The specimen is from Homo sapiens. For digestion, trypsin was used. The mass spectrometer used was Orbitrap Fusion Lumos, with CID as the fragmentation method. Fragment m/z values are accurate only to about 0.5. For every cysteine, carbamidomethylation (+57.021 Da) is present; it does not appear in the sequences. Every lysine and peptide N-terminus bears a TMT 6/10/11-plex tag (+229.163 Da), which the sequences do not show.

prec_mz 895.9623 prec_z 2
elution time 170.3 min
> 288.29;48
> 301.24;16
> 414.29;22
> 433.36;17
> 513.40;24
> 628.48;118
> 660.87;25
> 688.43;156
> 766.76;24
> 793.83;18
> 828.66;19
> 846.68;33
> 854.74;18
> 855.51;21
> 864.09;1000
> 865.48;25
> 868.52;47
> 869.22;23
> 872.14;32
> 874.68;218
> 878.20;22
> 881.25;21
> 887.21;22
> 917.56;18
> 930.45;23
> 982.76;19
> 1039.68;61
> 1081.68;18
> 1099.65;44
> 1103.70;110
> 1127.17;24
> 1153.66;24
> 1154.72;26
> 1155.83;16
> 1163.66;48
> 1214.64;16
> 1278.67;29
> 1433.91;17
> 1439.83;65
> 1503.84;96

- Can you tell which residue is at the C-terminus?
  Arginine (R).

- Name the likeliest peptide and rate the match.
  ALVDM(ox)VNDGVEDLR
Confidence: 99%

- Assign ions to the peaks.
  288.29 y2+, 414.29 b2+, 513.40 b3+, 628.48 b4+, 688.43 y6+, 846.68 a6+, 874.68 b6+, 887.21 precursor-H2O++, 917.56 y8+, 1103.70 b8+, 1163.66 y10+, 1278.67 y11+, 1503.84 b12+

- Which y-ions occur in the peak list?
  y2, y6, y8, y10 and y11.

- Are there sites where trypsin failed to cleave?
  Missed sites: 0.

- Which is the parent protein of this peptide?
  Glutathione S-transferase P (GSTP1, P09211), residues 88 to 101.

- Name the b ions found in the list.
  b2, b3, b4, b6, b8 and b12.